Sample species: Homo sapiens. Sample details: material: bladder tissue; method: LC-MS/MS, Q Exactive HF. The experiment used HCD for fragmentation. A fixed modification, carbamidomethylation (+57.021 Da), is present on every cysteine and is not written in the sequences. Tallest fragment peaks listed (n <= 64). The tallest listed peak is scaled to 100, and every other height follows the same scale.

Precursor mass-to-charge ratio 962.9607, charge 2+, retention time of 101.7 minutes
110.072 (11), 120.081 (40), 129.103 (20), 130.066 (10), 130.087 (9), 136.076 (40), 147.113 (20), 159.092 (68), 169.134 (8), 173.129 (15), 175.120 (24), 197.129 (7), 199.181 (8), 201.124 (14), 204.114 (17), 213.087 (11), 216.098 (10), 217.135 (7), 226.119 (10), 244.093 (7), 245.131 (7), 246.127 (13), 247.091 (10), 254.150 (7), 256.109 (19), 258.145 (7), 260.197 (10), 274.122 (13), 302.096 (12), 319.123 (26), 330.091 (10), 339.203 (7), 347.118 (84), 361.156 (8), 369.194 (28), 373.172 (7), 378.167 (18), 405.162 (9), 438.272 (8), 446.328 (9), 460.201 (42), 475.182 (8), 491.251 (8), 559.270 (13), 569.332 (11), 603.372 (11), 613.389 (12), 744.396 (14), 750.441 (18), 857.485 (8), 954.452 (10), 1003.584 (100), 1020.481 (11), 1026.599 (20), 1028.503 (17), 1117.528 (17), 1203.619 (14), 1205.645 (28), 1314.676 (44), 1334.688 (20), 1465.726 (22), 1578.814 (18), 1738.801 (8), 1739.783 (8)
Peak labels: 147.113 = y1 +K | 260.197 = y2 +I | 603.372 = y5 +TEL | 750.441 = y6 +F | 1003.584 = y9 +PGV | 1205.645 = y11 +SD | 1334.688 = y12 +E | 1465.726 = y13 +M | 1578.814 = y14 +L | 347.118 = b2 +WC | 460.201 = b3 +L | 129.103 = y1-H2O | 130.087 = y1-NH3 | 319.123 = a2 | 954.452 = precursor-NH3++ | 213.087 = int(DP) | 217.135 = int(LM-CO) | 245.131 = int(LM) | 246.127 = int(CL-CO) | 254.150 = int(PGV) | 274.122 = int(CL) | 378.167 = int(FTE) | 405.162 = int(CLM) | 491.251 = int(FTEL) | 120.081 = F immonium | 159.092 = W immonium
Call: WCLMESDPGVFTELIK [0.99]
PTMs: only the fixed ones
Chemical formula: C87H133N19O26S2
Calculated mass: 1923.9111 Da
Matched intensity: 55%
Backbone bonds with an ion: 9 of 15
Protein match: Ubiquitin carboxyl-terminal hydrolase isozyme L5 (UCHL5, Q9Y5K5)
Residues: 8-23